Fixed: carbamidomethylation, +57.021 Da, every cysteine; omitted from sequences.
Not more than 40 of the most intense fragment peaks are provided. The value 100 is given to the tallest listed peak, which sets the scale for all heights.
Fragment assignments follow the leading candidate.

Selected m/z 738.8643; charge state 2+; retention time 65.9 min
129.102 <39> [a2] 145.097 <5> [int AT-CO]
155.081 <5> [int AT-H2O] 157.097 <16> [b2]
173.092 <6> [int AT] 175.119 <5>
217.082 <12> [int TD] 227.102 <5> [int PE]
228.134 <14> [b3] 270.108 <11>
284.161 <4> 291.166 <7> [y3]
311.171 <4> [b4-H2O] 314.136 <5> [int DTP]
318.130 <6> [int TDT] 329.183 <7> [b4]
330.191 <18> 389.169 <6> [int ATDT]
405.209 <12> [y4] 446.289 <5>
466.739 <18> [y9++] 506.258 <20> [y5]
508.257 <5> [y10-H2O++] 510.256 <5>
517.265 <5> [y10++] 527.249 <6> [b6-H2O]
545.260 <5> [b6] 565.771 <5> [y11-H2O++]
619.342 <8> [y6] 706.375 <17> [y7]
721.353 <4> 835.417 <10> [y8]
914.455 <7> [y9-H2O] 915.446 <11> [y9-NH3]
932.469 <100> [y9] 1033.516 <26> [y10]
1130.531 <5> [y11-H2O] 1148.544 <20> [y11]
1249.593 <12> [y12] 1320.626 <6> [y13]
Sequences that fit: {"GVATDTPESLTNSGK": "secure, 99%"}
Modified residues: none
Explained intensity: 89%
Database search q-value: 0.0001
Precursor neutral mass: 1475.714 Da

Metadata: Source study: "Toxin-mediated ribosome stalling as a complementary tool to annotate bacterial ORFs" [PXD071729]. The sample was sourced from Mycobacterium tuberculosis H37Rv. The digest was prepared with trypsin. Instrument = Orbitrap Eclipse.